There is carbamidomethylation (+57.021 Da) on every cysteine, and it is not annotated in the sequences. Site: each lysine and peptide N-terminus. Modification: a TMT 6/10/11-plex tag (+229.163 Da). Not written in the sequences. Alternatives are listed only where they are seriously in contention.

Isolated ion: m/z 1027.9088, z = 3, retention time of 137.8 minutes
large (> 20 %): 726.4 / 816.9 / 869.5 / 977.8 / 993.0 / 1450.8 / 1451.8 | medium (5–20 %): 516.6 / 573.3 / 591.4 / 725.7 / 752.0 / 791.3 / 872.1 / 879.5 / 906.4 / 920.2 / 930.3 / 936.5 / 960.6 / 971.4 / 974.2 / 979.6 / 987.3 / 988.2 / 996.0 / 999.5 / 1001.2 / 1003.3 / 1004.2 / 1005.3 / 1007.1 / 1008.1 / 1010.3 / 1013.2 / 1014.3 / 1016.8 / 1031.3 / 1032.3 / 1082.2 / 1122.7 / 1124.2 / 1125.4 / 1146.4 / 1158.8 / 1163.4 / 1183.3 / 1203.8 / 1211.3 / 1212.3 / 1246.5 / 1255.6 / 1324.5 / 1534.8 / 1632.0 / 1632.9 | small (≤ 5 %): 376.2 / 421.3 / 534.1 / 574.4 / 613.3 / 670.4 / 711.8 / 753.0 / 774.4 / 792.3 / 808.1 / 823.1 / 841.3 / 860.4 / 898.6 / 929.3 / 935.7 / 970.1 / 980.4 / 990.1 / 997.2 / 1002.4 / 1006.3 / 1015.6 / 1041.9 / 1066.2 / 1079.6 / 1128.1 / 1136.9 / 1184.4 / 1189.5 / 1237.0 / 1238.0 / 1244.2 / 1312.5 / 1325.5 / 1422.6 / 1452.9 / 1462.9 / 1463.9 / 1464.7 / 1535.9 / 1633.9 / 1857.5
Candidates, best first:
- EVDKTPPPQPPLISSMDSISQK (prob. 99%)
Calculated monoisotopic mass: 3080.7036 Da
Share of listed intensity explained: 46%
Order not shown by the fragments: E1-D3, K4-P6, P8-Q9, S15-M16, S18-I19, S20-Q21
Fragment annotation: 376.2: y1; 573.3: b3; 591.4: y3; 725.7: b9++; 791.3: y5; 792.3: y5 iso1; 816.9: y13++; 823.1: b11++; 879.5: b12++; 906.4: y6; 929.3: y15++; 977.8: y16++; 979.6: b14++; 1146.4: b17++; 1211.3: y9; 1212.3: y9 iso1; 1246.5: b19++ or y19-H2O++; 1255.6: y19++; 1324.5: y10; 1325.5: y10 iso1; 1450.8: b9; 1451.8: b9 iso1; 1534.8: y12; 1535.9: y12 iso1; 1632.0: y13; 1632.9: y13 iso1

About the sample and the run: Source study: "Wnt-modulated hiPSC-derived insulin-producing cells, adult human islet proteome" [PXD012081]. This one is from Homo sapiens. Experimental condition: run type: fraction series; material: hiPSC-derived pancreatic endocrine cells and adult pancreatic islets (mixed in TMT pool); extract: basic pH reversed-phase peptide fraction. Digestion: trypsin. Acquisition: CID on Orbitrap Fusion. MS2 resolution: low (0.5 m/z tolerance).